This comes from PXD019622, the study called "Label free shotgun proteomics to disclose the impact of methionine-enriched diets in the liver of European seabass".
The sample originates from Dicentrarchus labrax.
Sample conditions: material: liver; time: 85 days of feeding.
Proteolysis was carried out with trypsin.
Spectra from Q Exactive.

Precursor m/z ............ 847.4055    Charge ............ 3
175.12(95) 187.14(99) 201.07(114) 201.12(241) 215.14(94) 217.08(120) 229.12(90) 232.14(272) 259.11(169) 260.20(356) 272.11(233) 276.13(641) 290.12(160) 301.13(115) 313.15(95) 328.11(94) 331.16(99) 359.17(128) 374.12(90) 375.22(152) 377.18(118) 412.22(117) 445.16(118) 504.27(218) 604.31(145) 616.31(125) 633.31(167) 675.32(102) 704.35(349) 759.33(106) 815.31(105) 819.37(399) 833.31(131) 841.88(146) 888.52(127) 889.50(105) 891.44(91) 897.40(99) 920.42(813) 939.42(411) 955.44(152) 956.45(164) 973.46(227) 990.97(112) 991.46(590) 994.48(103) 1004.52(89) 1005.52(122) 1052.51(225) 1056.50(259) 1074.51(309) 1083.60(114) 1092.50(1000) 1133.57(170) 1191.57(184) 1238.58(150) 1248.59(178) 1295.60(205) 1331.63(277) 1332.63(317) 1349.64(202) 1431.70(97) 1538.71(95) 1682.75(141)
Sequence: FQTIYHTLEDTVTATDAEEDLK
Est. probability: 0.99
Protein match: Protein kinase C and casein kinase substrate in neurons 2 (pacsin2, A0A8C4ISG3); Position in protein: 262-283; Protein's organism: Dicentrarchus labrax; Order not shown by the fragments: F1-Q2, I4-T7, L21-K22
Fragment annotation: 187.14 [TI-CO internal]; 201.12 [TV internal]; 215.14 [TI internal]; 217.08 [DT internal]; 229.12 [DL internal]; 259.11 [b2-NH3]; 260.20 [y2]; 276.13 [b2]; 301.13 [YH internal]; 359.17 [b3-H2O]; 374.12 [EED internal]; 375.22 [y3]; 377.18 [b3]; 445.16 [DAEE internal]; 504.27 [y4]; 633.31 [y5]; 675.32 [b11 2+]; 704.35 [y6]; 819.37 [y7]; 891.44 [b7]; 920.42 [y8]; 991.46 [y9]; 1004.52 [b8]; 1092.50 [y10]; 1133.57 [b9]; 1191.57 [y11]; 1248.59 [b10]; 1331.63 [b11-H2O]; 1332.63 [b11-H2O 13C]; 1349.64 [b11]